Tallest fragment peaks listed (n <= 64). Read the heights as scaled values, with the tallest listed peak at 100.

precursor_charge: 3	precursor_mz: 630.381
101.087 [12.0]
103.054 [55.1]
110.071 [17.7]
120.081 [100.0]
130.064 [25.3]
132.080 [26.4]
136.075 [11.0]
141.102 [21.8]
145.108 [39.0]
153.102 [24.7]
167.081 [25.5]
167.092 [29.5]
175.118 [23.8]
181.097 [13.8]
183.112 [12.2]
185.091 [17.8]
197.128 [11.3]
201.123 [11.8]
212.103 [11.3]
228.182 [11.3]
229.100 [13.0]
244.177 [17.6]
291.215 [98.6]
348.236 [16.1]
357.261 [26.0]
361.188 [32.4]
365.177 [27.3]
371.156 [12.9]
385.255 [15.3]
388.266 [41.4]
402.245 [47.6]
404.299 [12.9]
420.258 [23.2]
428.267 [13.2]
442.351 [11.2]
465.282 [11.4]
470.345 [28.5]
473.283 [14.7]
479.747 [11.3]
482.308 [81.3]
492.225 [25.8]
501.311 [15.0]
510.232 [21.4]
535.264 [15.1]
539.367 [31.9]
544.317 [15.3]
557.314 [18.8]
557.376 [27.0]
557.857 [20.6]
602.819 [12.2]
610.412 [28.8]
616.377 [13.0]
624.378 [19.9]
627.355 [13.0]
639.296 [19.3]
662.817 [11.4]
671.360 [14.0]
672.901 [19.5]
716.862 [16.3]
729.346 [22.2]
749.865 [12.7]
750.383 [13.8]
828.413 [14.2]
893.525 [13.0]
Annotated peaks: y(1) +R at 175.118, y(5) at 557.376, y(8)²⁺ +GK(itraq4)D at 501.311, y(9)²⁺ +I at 557.857, y(11)²⁺ +TE at 672.901, b(1) +(itraq4)-V at 244.177, b(3)-H2O at 428.267, prec-H2O³⁺ at 624.378, intact tag at 145.108
Best candidate: (itraq4)-VTTVTEIGK(itraq4)DVIGLR
Confidence: 0.90
Molecular formula: C78[13C]6H149N21[15N]2O25
Explained intensity: 13%
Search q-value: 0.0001
Protein's organism: Homo sapiens

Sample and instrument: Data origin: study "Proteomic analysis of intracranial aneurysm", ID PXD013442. The sample was taken from Homo sapiens. The peptides result from digestion with trypsin. The peptide ions were fragmented by HCD; the mass spectrometer was LTQ Orbitrap.